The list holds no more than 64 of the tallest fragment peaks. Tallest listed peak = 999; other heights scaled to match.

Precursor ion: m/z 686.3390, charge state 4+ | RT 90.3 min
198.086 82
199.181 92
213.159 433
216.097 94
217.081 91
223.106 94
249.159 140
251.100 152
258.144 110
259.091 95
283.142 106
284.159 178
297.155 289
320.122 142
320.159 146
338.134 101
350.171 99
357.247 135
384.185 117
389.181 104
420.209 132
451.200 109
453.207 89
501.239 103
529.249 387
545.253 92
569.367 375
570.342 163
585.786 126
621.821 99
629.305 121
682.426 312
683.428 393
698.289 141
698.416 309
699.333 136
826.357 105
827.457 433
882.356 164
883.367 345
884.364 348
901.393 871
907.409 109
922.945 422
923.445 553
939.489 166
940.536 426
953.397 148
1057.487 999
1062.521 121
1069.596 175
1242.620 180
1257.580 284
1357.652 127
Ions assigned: 420.209 (y4), 699.333 (y7), 350.171 (y7²⁺), 901.393 (y9), 451.200 (y9²⁺), 1057.487 (y11), 529.249 (y11²⁺), 585.786 (y12²⁺), 1257.580 (y13), 629.305 (y13²⁺), 939.489 (b8), 884.364 (y9-NH3), 258.144 (internal-SIG), 297.155 (internal-PAQ), 320.122 (internal-SYS-H2O), 320.159 (internal-YGV), 338.134 (internal-SYS), 384.185 (internal-QSPA)
Proposed sequence: LKYGVYQSPAQSYSIGVSDAHAASDK (probable)
Formula: C121H184N32O41 | Calculated monoisotopic mass: 2741.3297 Da | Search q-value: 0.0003 | From protein: Eisosome protein 1 (EIS1, Q05050) | Protein's organism: Saccharomyces cerevisiae | Residues the ladder does not order: L1-S8, P9-Y13, G16-V17, S18-D19, A20-A22, A23-K26

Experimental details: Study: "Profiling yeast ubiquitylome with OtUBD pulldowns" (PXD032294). The sample material stems from Saccharomyces cerevisiae. Recorded for this sample: material: whole cell lysate, affinity pulldown eluate; medium: YPD; time: mid-exponential phase. Proteolysis: trypsin. What were the spectra measured on? Q Exactive.